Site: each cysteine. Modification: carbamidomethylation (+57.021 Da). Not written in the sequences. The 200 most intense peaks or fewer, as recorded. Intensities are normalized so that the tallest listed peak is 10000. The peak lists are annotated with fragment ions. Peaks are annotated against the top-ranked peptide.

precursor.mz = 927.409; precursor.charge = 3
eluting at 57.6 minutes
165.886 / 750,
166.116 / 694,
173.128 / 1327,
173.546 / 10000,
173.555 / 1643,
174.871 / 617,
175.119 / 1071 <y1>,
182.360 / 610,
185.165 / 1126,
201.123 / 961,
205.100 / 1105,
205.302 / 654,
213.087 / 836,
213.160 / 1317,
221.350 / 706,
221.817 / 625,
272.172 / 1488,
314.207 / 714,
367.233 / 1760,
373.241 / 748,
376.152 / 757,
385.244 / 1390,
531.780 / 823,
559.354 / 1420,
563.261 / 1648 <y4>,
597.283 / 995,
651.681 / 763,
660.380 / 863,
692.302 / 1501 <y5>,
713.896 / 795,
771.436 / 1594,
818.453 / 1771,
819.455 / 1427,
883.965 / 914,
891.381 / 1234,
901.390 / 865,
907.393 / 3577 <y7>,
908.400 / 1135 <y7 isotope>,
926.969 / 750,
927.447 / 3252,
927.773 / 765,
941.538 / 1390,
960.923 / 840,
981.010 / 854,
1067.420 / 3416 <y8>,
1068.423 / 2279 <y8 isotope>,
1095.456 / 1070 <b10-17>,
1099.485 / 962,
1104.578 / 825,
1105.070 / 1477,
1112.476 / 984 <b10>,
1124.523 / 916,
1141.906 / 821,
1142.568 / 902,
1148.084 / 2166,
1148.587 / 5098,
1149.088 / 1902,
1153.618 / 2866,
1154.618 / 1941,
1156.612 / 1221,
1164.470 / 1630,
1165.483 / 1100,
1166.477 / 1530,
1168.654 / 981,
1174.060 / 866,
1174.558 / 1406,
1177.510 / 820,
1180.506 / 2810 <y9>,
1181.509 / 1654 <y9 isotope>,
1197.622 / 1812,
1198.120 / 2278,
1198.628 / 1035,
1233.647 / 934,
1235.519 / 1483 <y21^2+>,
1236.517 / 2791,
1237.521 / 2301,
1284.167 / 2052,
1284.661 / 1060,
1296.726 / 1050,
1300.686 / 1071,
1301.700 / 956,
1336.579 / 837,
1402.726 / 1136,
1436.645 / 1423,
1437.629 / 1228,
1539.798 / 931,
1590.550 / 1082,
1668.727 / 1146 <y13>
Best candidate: YFNAGQTCVAPDYILCSQEMQER (confidence 0.90)
Molecular formula: C118H178N32O40S3; Intensity explained: 19%; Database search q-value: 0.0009; Observed mass: 2779.205 Da

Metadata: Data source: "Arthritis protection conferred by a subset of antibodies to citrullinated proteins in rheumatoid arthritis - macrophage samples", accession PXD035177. Taxonomy: Mus musculus. Experimental condition: material: macrophage protein extract; treatment: LPS stimulation overnight; dose: 500 ng/ml LPS; extract: immunoprecipitation with biotinylated monoclonal antibody. The protein sample was treated with trypsin for digestion. The measurements used Orbitrap Fusion Lumos as the mass spectrometer and HCD for fragmentation.